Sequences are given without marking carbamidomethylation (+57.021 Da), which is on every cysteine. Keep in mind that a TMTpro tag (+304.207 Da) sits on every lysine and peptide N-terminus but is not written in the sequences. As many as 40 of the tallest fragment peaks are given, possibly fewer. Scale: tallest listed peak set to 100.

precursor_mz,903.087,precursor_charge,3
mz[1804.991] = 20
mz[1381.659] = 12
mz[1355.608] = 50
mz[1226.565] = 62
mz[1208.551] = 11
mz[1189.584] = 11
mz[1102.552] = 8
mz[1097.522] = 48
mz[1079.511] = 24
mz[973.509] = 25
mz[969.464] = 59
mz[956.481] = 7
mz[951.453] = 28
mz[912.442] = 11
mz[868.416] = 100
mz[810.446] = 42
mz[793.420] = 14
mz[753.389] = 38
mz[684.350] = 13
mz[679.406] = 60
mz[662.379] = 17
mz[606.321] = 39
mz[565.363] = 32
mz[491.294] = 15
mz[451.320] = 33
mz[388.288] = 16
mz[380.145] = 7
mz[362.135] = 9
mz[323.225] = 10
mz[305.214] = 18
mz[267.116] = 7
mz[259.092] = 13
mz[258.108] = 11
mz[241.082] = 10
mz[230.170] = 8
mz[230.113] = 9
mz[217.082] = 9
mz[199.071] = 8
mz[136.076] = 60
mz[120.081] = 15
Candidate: WDFDTQEEYSEYMNNK (confidence 0.99)
Elemental formula: C108[13C]14H173N23[15N]4O40S | Bond coverage: 15 of 15 | Stretches of unproven order: none
Peak identities:
120.081: Imm-F
136.076: Imm-Y
199.071: internal-DT-H2O
217.082: internal-DT
230.113: internal-TQ
241.082: internal-EE-H2O
258.108: internal-QE
259.092: internal-EE
305.214: intact tag
362.135: internal-EYS-H2O
380.145: internal-EYS
451.320: y1
491.294: b1
565.363: y2
606.321: b2
662.379: y3-NH3
679.406: y3
753.389: b3
793.420: y4-NH3
810.446: y4
868.416: b4
951.453: b5-H2O
956.481: y5-NH3
969.464: b5
973.509: y5
1079.511: b6-H2O
1097.522: b6
1102.552: y6
1189.584: y7
1208.551: b7-H2O
1226.565: b7
1355.608: b8

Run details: The origin of the sample is Rattus norvegicus. Conditions of this sample: material: hippocampus; time: aged (70 weeks old at start); tmt mix: ethanol gavage and water gavage rats; fraction: 18. The digestion used trypsin. Mass spectrometer used: Q Exactive HF.